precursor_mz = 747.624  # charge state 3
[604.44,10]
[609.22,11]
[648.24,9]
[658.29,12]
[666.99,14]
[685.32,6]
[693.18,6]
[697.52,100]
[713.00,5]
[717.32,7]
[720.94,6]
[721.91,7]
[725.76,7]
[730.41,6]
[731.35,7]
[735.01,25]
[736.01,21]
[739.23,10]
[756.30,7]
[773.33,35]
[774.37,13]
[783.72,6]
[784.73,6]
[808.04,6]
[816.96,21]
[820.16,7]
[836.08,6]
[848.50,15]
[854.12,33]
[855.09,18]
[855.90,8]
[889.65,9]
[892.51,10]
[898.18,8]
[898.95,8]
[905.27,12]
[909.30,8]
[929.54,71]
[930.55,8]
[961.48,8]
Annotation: 658.29 [y(5)+], 773.33 [y(6)+ +D], 929.54 [y(8)+ +GV], 666.99 [y(11)++ +C[+57.0215]QD], 731.35 [y(12)++ +E], 816.96 [y(14)++ +NG], 609.22 [b(5)+], 909.30 [b(8)+ +NGE], 685.32 [b(12)++], 735.01 [b(13)++ +V], 756.30 [y(6)-NH3+], 774.37 [y(6)+ isotope], 930.55 [y(8)+ isotope]
Best match: DGC[+57.0215]LYNGEC[+57.0215]QDGVDSYTC[+57.0215]K
Estimated confidence: very likely
Mods: carbamidomethylation on C3, carbamidomethylation on C9 and carbamidomethylation on C18
Formula: C89H133N25O37S3
Calculated mass: 2239.8456 Da
Explained intensity: 40%
Cleavages seen: 7 of 18
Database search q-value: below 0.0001
Measured neutral mass: 2239.850 Da
Stretches of unproven order: D1-Y5, N6-G7, C9-D11, S15-K19

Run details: In terms of species, the sample is from Magallana gigas. Experimental condition: material: gill mitochondria; extract: phosphoprotein-enriched mitochondrial proteins. Proteins were cut into peptides with trypsin. Fragmentation mode: CID. MS2 resolution: low (0.5 m/z tolerance).